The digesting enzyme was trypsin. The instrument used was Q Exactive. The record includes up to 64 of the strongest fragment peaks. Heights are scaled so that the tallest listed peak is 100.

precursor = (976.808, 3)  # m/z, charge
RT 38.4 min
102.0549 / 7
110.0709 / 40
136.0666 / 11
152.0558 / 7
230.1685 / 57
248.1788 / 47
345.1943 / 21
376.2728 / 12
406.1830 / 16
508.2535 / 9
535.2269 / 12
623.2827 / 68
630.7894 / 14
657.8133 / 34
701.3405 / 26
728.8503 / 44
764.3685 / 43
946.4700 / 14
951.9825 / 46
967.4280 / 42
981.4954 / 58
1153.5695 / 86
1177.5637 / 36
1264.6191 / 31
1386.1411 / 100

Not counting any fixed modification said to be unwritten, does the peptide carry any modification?
Yes. Modification entry: a TMT 6/10/11-plex tag on the N-terminus, a TMT 6/10/11-plex tag on K16 and carbamidomethylation on C20.

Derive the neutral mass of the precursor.
M = (m/z − 1.00728) × 3 = 2927.402 Da.

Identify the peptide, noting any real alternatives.
[TMT6plex]-DYDGWTPLHAAAHWGK[TMT6plex]EEAC[Carbamidomethyl]R
Est. probability: 99%

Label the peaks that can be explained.
102.0549  E immonium
110.0709  H immonium
230.1685  intact tag
345.1943  b1
406.1830  y3
508.2535  b2
535.2269  y4
623.2827  b3
657.8133  b9^2+
701.3405  y9^2+
728.8503  b11^2+
764.3685  b12^2+
967.4280  b6
981.4954  y15^2+
1153.5695  y18^2+
1177.5637  b8
1264.6191  y8

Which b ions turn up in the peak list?
b1, b2, b3, b6, b8, b9, b11 and b12.

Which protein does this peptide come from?
Protein phosphatase 1 regulatory subunit 12A (PPP1R12A, O14974), residues 229 to 249.